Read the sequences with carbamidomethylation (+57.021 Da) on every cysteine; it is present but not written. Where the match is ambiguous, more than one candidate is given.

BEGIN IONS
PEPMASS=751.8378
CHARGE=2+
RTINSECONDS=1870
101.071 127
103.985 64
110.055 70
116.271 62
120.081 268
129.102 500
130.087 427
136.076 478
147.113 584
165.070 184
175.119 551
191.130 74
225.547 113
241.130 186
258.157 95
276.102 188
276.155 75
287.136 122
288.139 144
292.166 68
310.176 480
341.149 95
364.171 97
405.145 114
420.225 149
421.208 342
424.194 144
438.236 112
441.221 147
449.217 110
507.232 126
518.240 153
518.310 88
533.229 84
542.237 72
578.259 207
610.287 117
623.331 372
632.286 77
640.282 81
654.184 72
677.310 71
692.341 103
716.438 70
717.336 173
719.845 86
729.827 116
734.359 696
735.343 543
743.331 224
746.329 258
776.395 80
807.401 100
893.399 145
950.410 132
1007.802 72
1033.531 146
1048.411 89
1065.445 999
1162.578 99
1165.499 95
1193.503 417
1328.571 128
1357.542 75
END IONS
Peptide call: TRMENNFGDQYK
Posterior probability: 99%
Modifications: none
Formula: C63H95N19O22S
Precursor mass error: -0.6 ppm
Intensity explained: 52%
Bonds covered: 9 of 11
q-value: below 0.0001
Neutral mass: 1501.661 Da
Residues the ladder does not order: T1-R2, M3-E4
Ions assigned:
ion	m/z
b_9	1065.45
y_1	147.11
y_1-H2O	129.10
y_2	310.18
immonium Y	136.08
y_1-NH3	130.09
b_10	1193.50
y_3-NH3	421.21
immonium F	120.08
b_6	746.33
parent-NH3++	743.33
b_2-NH3	241.13
b_4	518.24
y_3-H2O	420.23
b_7	893.40
b_8	950.41
immonium Q	101.07
y_5	610.29
y_3	438.24
b_2	258.16
b_9-NH3	1048.41
b_9++	533.23
b_5	632.29
y_2-H2O	292.17

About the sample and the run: The sample: organism: Arabidopsis thaliana; strain: Col-0; material: purified chloroplasts from rosette leaves; time: about 9 weeks after sowing; medium: potting mix, short day (10 h light); extract: PreOmics iST lysis, S-trap tryptic digest. Peptides were produced with trypsin as the protease. The peptide ions were fragmented by HCD; the mass spectrometer was Q Exactive HF.